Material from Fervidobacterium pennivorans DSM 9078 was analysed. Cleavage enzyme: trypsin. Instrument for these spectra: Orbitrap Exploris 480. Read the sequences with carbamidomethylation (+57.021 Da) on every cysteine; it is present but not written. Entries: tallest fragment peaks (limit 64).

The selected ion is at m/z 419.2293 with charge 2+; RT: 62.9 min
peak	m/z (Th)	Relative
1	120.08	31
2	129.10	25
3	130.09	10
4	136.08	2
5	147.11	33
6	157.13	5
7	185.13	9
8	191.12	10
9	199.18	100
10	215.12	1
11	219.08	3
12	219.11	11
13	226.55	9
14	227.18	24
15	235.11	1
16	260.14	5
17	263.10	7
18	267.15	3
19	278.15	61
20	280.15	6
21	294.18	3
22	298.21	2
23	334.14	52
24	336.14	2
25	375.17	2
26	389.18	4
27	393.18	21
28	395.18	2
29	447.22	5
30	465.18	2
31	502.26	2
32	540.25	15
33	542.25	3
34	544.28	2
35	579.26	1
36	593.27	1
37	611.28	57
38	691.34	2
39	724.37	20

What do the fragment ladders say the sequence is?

The 2+ precursor ion, m/z 419.2293, has neutral mass 836.444 Da.

y ladder, starting at 19.018 for water plus a proton, read from the C-terminus:
y1 147.11: +128.09 = K
y2 278.15: +131.04 = M
y3 393.18: +115.03 = D
y4 540.25: +147.07 = F
y5 611.28: +71.03 = A
y6 724.37: +113.09 = L/I
End of the y ladder to MH+: 113.08 = L/I

With a proton (1.007) as the starting point, the b ladder from the N-terminus reads:
b2 227.18: +226.17 = tentatively L/I + L/I
b3 298.21: +71.03 = A
b ion 691.34: +393.13 = an unread stretch
Delta mass, final b ion to full peptide (MH+ minus water): 128.10 = K

Spectrum assigned to LLAFDMK (calc. 836.447 Da). Telling L from I takes more than these masses.

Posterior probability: 0.99
Ions assigned: [(199.18, "a2"), (278.15, "y2"), (611.28, "y5"), (334.14, "int AFD"), (147.11, "y1"), (120.08, "imm(F)"), (129.10, "y1-H2O"), (227.18, "b2"), (393.18, "y3"), (724.37, "y6"), (540.25, "y4"), (219.11, "int AF"), (130.09, "y1-NH3"), (191.12, "int AF-CO"), (185.13, "int LA"), (263.10, "int FD"), (260.14, "y2-H2O"), (447.22, "int LAFD"), (157.13, "int LA-CO"), (298.21, "b3"), (375.17, "y3-H2O"), (691.34, "b6"), (465.18, "int AFDM"), (593.27, "y5-H2O"), (235.11, "int FD-CO")]